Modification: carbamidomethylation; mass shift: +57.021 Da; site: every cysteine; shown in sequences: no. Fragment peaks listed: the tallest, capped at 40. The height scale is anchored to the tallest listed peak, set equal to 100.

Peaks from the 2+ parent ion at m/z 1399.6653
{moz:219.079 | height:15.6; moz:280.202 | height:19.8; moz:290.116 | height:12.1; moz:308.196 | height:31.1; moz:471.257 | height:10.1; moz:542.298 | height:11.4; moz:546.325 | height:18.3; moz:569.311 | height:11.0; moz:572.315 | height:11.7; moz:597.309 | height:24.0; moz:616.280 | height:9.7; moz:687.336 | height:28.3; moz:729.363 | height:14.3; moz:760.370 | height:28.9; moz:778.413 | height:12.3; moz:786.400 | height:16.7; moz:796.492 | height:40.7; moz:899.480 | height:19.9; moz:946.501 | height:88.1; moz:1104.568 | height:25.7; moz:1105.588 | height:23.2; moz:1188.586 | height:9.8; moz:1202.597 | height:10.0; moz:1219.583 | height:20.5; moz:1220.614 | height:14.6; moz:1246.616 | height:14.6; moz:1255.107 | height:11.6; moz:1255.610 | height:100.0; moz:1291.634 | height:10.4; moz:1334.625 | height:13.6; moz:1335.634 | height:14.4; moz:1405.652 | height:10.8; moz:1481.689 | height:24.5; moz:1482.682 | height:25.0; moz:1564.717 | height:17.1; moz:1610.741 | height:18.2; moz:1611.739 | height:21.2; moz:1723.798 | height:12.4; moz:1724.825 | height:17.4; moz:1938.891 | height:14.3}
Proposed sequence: AM(ox)APPIYTDVLEFDDGTPATMSQIAK
Match confidence: very high
Other possibilities: none
Chemical formula: C123H192N28O42S2 | Precursor mass error: -1.1 ppm | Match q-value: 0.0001 | Protein match: Cytochrome c1, heme protein, mitochondrial (CYC1, P08574) | Precursor neutral mass: 2797.316 Da | Order not shown by the fragments: A1-M2, P4-I6, T8-V10, G16-T17, P18-A19, T20-M21, S22-K26
Fragment ions: 546.325: y5 | 778.413: y7 | 946.501: y9 | 1104.568: y11 | 1219.583: y12 | 1334.625: y13 | 1481.689: y14 | 1610.741: y15 | 1723.798: y16 | 1255.107: y23(2+) | 219.079: b2 | 290.116: b3 | 597.309: b6 | 760.370: b7 | 1188.586: b11 | 1246.616: y23-17(2+) | 569.311: a6 | 308.196: internal PPI | 471.257: internal PPIY | 687.336: internal PPIYTD | 1335.634: y13 M+1 | 1482.682: y14 M+1 | 1611.739: y15 M+1

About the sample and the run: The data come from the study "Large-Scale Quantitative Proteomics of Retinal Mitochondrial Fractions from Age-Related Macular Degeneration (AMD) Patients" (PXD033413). organism=Homo sapiens. Conditions of this sample: material: retinal pigment epithelium, organelle-enriched fraction; clinical group: early AMD (Minnesota Grading System stage 2). The digestion used trypsin. Data acquired on Orbitrap Fusion Lumos.